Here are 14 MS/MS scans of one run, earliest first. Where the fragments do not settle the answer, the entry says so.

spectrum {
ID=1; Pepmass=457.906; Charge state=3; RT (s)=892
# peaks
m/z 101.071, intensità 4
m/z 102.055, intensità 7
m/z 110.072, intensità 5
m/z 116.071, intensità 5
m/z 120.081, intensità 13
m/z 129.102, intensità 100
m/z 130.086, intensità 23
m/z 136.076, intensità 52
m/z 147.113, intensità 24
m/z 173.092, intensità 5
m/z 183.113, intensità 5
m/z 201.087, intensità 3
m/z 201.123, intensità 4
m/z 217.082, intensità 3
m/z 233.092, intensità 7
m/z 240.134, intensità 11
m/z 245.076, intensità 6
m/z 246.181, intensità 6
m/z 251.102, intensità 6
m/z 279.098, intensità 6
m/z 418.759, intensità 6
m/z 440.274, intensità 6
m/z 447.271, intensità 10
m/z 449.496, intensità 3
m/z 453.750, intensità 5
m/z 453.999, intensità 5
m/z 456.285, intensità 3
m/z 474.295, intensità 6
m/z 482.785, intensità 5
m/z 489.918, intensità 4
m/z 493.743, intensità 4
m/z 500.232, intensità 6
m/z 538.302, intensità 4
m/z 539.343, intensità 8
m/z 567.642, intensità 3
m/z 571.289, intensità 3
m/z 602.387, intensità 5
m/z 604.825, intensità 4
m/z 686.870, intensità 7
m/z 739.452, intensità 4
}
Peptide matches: {"YDEAGPSIVHRK": "99%"}
Peak assignments: 102.055 = E immonium, 110.072 = H immonium, 129.102 = y1-H2O+, 130.086 = y1-NH3+, 136.076 = Y immonium, 147.113 = y1+, 173.092 = int. EA-CO, 183.113 = int. SI-H2O, 201.087 = int. EA, 201.123 = int. SI, 217.082 = int. DE-CO, 245.076 = int. DE, 251.102 = a2+, 279.098 = b2+, 418.759 = y7++, 440.274 = y3+, 447.271 = y8++, 482.785 = y9++, 538.302 = y10-H2O++, 539.343 = y4+, 604.825 = y11++, 739.452 = y6+

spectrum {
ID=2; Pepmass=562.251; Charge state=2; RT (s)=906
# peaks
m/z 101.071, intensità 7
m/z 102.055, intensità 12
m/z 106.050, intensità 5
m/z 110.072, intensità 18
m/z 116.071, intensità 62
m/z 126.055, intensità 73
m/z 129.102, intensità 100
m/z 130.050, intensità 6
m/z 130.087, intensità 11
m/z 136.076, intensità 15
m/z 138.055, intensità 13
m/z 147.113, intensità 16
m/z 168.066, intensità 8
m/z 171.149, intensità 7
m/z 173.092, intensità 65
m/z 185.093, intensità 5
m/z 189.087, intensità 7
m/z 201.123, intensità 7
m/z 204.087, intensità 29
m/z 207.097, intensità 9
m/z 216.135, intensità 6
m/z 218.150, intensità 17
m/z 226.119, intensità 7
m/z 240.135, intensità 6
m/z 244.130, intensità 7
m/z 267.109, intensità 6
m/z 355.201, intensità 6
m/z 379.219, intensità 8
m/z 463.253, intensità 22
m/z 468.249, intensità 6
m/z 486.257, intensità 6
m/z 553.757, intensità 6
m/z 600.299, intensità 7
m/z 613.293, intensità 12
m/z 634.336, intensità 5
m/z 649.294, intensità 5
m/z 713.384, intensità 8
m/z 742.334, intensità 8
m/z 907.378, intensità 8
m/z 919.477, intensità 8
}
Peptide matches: {"SKQEYDEAGP": "60%", "anything else": "40%"}
Peak assignments: 101.071 = Q immonium, 102.055 = E immonium, 116.071 = y1+, 136.076 = Y immonium, 173.092 = y2+, 216.135 = b2+, 226.119 = y3-H2O+, 244.130 = y3+

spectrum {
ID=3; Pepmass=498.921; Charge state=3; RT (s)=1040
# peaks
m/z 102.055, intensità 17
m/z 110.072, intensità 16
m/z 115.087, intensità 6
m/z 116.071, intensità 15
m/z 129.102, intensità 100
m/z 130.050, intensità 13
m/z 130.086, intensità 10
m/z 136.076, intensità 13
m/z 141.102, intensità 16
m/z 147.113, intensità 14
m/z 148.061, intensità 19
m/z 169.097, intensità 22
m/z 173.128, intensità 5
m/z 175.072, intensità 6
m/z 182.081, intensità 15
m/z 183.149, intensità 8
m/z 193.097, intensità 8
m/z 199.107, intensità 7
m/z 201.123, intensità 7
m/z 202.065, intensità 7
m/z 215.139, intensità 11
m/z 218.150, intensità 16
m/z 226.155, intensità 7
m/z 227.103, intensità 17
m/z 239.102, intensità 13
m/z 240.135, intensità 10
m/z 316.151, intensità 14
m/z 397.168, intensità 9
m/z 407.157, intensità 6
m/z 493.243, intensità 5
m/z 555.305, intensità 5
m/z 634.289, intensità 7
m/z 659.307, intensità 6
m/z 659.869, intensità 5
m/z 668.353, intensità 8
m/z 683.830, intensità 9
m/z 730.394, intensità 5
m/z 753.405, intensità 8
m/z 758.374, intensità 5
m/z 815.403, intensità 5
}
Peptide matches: {"KVDEERYDLEAK": "90%"}
Peak assignments: 102.055 = E immonium, 129.102 = y1-H2O+, 130.086 = y1-NH3+, 136.076 = Y immonium, 147.113 = y1+, 201.123 = y2-NH3+, 218.150 = y2+, 493.243 = precursor-NH3+++, 634.289 = y10++, 683.830 = y11++

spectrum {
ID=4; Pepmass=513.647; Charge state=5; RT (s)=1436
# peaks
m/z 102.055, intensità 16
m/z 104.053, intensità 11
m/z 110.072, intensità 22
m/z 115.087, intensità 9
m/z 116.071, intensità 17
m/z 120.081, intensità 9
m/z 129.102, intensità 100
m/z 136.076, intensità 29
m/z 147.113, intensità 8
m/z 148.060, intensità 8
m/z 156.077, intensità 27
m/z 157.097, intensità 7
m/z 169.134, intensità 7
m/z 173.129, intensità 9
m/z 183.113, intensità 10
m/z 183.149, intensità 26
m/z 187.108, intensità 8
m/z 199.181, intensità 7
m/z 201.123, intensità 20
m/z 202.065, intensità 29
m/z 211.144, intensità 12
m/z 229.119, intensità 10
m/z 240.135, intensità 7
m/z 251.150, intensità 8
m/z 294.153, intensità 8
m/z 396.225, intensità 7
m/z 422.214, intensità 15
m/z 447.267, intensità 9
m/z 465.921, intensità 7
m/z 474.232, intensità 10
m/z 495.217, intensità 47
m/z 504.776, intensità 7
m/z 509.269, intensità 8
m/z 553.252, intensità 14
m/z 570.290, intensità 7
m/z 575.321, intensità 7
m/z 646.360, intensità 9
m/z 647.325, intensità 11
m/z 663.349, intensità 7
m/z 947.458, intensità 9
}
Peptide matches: {"HQGVMVGMGQKDSYVGDEAQSKRG": "90%"}
Peak assignments: 102.055 = E immonium, 104.053 = M immonium, 110.072 = H immonium, 136.076 = Y immonium, 422.214 = b4+, 447.267 = y4+, 474.232 = y9++, 553.252 = b5+, 575.321 = y5+, 646.360 = y6+, 947.458 = y9+

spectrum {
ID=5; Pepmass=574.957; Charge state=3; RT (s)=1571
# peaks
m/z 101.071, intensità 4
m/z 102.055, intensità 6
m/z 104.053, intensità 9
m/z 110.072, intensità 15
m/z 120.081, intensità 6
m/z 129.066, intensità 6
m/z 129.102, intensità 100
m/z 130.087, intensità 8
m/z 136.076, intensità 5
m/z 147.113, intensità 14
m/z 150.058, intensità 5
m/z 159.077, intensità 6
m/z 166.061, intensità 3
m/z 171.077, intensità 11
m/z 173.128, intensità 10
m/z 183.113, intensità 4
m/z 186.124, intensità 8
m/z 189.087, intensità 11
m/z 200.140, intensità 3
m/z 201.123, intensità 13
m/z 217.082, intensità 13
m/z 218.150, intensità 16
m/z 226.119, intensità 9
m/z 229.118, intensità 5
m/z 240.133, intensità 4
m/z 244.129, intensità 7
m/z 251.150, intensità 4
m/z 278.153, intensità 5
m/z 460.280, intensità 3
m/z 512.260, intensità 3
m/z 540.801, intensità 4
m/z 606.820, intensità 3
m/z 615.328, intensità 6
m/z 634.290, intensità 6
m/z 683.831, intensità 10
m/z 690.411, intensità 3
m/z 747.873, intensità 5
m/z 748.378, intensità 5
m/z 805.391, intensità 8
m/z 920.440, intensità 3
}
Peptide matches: {"IDKVDEERYDLEAK": "99%"}
Peak assignments: 102.055 = E immonium, 129.102 = y1-H2O+, 130.087 = y1-NH3+, 136.076 = Y immonium, 147.113 = y1+, 200.140 = y2-H2O+, 201.123 = a2+, 218.150 = y2+, 229.118 = b2+, 460.280 = y4+, 512.260 = y8++, 634.290 = y10++, 683.831 = y11++, 747.873 = y12++, 748.378 = y12++ 13C, 805.391 = y13++

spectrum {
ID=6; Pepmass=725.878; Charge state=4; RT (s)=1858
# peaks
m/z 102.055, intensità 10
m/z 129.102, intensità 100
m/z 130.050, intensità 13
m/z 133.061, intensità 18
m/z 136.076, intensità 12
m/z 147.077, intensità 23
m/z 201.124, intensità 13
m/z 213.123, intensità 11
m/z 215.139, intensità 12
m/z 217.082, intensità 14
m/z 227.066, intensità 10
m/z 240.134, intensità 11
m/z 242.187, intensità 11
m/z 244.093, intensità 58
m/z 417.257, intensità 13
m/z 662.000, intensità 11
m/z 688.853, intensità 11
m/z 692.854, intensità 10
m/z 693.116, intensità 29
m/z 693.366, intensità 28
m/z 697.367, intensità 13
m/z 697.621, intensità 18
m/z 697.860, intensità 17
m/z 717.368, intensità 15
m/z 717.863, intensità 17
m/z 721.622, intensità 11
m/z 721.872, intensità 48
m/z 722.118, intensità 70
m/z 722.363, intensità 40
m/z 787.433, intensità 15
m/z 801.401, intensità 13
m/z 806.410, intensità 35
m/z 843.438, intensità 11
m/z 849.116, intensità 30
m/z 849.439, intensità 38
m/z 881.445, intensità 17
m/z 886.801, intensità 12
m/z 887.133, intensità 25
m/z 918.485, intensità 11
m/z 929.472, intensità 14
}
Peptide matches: {"NQIKGEVDRKLAEKDEEMEQIKRN": "90%"}
Peak assignments: 102.055 = E immonium, 133.061 = y1+, 417.257 = y3+, 697.367 = y23++++, 697.621 = y23++++ 13C, 721.622 = precursor-NH3++++, 787.433 = y6+, 806.410 = y20+++, 849.116 = y21+++, 886.801 = y22+++, 887.133 = y22+++ 13C, 918.485 = y7+

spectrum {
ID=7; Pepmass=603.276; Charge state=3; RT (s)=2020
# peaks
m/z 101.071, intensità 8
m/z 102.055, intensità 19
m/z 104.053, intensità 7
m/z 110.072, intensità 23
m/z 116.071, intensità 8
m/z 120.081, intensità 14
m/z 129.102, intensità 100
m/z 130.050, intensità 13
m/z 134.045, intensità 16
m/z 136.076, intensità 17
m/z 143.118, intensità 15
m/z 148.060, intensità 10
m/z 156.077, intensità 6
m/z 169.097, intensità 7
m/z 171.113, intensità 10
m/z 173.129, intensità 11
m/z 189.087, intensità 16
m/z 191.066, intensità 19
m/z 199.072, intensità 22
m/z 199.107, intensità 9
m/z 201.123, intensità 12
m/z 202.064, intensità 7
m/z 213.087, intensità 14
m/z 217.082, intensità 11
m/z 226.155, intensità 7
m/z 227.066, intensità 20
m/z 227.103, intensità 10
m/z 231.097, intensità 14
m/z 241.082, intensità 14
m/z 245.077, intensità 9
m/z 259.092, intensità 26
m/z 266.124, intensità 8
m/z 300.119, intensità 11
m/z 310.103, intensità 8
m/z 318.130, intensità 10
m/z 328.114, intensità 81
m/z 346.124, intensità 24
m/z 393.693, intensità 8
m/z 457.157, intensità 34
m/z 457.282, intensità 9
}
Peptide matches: not identified

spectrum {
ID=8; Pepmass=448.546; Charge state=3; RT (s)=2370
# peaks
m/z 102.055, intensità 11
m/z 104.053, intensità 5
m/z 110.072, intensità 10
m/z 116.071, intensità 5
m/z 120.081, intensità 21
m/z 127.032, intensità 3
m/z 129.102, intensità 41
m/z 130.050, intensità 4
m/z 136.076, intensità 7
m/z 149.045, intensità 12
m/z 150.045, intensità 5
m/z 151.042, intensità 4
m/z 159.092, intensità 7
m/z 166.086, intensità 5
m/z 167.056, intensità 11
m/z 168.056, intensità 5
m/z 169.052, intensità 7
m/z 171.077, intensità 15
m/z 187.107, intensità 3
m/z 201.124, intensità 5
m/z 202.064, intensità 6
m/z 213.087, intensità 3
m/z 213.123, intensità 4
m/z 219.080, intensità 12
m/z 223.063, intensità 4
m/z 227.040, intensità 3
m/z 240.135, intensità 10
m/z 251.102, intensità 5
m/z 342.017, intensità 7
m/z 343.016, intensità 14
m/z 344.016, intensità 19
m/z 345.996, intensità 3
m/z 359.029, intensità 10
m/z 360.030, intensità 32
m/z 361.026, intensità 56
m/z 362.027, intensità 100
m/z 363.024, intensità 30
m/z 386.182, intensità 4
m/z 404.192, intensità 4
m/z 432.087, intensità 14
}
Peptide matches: {"DMEKIWHHTF": "60%", "anything else": "40%"}
Peak assignments: 102.055 = E immonium, 104.053 = M immonium, 110.072 = H immonium, 120.081 = F immonium, 159.092 = W immonium, 166.086 = y1+, 219.080 = a2+, 386.182 = y3-H2O+, 404.192 = y3+

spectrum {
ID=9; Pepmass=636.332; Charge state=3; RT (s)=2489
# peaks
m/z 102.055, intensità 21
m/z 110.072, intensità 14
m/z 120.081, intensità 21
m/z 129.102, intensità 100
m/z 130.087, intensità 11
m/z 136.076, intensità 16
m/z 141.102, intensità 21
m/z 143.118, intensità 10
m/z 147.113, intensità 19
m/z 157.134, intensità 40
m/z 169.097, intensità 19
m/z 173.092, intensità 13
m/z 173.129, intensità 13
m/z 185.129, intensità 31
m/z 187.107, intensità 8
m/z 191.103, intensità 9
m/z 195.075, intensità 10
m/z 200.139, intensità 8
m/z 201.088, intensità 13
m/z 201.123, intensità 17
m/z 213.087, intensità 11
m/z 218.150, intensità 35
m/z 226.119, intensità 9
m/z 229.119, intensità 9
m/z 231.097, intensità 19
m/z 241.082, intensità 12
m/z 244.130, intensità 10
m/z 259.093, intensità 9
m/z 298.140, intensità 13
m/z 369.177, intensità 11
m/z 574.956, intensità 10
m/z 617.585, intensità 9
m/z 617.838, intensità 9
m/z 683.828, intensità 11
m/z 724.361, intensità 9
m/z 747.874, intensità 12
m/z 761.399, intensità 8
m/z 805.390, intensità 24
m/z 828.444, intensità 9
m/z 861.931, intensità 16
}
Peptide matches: {"ALIDKVDEERYDLEAK": "90%"}
Peak assignments: 102.055 = E immonium, 129.102 = y1-H2O+, 130.087 = y1-NH3+, 136.076 = Y immonium, 147.113 = y1+, 157.134 = a2+, 185.129 = b2+, 200.139 = y2-H2O+, 201.123 = y2-NH3+, 218.150 = y2+, 574.956 = y14+++, 683.828 = y11++, 724.361 = b12++, 747.874 = y12++, 805.390 = y13++, 861.931 = y14++

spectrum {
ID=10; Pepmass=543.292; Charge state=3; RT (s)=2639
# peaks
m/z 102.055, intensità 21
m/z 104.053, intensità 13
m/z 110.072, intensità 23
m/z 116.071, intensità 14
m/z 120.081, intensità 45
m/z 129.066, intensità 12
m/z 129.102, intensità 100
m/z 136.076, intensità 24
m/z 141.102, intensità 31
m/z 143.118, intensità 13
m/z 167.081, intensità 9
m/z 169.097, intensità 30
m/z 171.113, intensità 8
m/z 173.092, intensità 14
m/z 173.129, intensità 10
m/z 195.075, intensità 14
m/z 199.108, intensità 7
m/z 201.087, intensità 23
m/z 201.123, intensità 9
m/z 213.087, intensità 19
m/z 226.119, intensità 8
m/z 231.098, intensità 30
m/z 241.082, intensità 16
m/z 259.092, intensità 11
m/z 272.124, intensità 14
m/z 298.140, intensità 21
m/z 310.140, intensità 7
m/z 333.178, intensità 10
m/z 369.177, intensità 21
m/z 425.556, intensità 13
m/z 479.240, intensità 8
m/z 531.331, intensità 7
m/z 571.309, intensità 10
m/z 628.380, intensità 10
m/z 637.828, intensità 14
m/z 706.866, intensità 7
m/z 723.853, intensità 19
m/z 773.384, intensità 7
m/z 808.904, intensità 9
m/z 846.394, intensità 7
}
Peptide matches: {"AGDDAPRAVFPSIVGR": "50%", "anything else": "50%"}
Peak assignments: 120.081 = F immonium, 129.066 = b2+, 531.331 = y5+, 628.380 = y6+

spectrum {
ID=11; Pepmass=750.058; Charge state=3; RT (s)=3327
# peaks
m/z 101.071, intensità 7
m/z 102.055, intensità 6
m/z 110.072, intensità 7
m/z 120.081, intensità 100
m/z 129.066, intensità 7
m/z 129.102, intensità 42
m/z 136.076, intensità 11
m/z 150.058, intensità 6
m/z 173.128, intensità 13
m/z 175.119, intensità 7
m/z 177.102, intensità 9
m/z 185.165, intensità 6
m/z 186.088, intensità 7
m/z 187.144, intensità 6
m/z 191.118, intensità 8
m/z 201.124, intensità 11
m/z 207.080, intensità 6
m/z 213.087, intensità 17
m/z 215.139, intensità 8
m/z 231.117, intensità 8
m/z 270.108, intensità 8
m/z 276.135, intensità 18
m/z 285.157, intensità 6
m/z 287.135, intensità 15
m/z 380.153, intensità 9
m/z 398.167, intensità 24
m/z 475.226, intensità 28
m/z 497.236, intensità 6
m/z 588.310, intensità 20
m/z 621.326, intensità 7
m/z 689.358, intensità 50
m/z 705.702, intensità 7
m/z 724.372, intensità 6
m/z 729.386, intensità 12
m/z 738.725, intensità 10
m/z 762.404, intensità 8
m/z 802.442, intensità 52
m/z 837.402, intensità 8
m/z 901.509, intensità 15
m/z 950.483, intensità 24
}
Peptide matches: {"SLEKSYELPDGQVITIGNER": "90%"}
Peak assignments: 101.071 = Q immonium, 102.055 = E immonium, 136.076 = Y immonium, 173.128 = a2+, 175.119 = y1+, 186.088 = int. GQ, 187.144 = int. IT-CO, 201.124 = b2+, 213.087 = int. PD, 215.139 = int. IT, 270.108 = int. PDG, 285.157 = int. GQV, 287.135 = y2-NH3+, 398.167 = int. PDGQ, 475.226 = y4+, 497.236 = int. PDGQV, 588.310 = y5+, 689.358 = y6+, 802.442 = y7+, 837.402 = b7+, 901.509 = y8+, 950.483 = b8+

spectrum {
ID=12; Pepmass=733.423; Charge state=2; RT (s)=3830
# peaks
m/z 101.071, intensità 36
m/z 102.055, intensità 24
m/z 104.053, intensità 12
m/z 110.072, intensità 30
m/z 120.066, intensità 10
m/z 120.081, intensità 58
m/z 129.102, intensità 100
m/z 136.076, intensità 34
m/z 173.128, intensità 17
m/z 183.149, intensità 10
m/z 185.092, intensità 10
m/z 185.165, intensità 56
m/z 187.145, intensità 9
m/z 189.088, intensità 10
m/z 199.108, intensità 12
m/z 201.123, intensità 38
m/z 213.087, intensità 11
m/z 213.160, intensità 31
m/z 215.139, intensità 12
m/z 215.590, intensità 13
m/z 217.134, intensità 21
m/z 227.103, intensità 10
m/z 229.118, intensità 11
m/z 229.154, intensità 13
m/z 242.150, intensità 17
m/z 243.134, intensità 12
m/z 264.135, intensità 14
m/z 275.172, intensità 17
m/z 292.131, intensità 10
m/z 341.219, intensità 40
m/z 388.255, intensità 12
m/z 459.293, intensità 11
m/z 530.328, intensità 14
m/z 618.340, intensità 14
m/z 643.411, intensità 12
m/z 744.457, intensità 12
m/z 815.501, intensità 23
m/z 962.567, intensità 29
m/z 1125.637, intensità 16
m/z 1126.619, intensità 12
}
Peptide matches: {"VIQYFATIAAIGAK": "99%"}
Peak assignments: 101.071 = Q immonium, 120.081 = F immonium, 129.102 = y1-H2O+, 136.076 = Y immonium, 185.165 = a2+, 187.145 = int. TI-CO, 201.123 = y2-NH3+, 213.160 = b2+, 215.139 = int. TI, 242.150 = int. IQ, 264.135 = int. QY-CO, 275.172 = y3+, 292.131 = int. QY, 341.219 = b3+, 388.255 = y4+, 459.293 = y5+, 530.328 = y6+, 618.340 = y12-H2O++, 643.411 = y7+, 744.457 = y8+, 815.501 = y9+, 962.567 = y10+, 1125.637 = y11+

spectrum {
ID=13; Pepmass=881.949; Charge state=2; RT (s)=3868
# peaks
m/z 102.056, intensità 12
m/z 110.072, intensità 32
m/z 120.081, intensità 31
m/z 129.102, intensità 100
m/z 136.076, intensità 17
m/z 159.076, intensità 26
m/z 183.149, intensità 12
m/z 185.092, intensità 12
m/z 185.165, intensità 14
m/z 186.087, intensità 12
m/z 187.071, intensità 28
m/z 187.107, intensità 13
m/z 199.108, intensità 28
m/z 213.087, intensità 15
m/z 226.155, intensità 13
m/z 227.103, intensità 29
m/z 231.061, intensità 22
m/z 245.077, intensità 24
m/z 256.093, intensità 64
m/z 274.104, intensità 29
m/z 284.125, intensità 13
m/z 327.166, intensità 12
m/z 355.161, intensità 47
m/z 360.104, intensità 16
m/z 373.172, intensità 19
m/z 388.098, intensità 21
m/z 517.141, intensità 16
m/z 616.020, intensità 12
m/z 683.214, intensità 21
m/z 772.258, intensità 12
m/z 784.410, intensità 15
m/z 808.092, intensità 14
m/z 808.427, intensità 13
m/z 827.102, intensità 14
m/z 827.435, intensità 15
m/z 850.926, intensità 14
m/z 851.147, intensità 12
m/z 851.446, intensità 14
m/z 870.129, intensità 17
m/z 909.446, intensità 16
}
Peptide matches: none found

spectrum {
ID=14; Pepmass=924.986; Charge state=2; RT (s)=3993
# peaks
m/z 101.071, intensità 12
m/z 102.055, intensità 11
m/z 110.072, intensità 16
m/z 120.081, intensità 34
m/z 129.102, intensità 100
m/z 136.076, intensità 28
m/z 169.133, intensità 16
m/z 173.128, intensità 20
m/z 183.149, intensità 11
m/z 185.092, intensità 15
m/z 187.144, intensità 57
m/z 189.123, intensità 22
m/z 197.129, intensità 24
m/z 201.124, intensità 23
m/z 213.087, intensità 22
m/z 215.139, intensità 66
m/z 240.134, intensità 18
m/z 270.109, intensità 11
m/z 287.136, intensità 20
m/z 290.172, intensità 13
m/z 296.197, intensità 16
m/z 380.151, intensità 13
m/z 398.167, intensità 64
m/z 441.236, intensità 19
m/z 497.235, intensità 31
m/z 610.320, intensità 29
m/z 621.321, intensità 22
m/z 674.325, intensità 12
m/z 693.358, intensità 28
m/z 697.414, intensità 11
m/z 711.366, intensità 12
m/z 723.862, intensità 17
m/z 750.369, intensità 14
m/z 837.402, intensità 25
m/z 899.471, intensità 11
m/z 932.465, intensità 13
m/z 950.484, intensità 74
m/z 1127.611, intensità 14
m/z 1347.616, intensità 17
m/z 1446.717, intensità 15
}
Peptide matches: {"SLEKSYELPDGQVITIG": "90%"}
Peak assignments: 101.071 = Q immonium, 102.055 = E immonium, 136.076 = Y immonium, 173.128 = a2+, 189.123 = y2+, 201.124 = b2+, 270.109 = int. PDG, 290.172 = y3+, 398.167 = int. PDGQ, 441.236 = b4-NH3+, 497.235 = int. PDGQV, 610.320 = int. PDGQVI, 674.325 = b12++, 723.862 = b13++, 837.402 = b7+, 899.471 = y9+, 932.465 = b8-H2O+, 950.484 = b8+, 1446.717 = b13+

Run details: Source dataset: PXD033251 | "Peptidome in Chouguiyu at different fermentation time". Organism: Siniperca chuatsi. The study profiles the peptidome of Chouguiyu, a traditional fermented mandarin fish, after 0, 4 and 8 days of fermentation, with three samples per time point. It aims to identify ACE inhibitory peptides, their precursor proteins, and the microbes whose proteases may form them. Fish homogenised in 0.01 M HCl, ethanol precipitation of protein, desalting, lyophilisation, Oasis HLB and MCX cleanup; Easy-nLC 1200 C18 90 min gradient, Q Exactive HF-X positive mode, m/z 350-1500, data-dependent top-20 MS/MS. The peptides under study were measured in the absence of a protease digestion step. Fragmentation: HCD.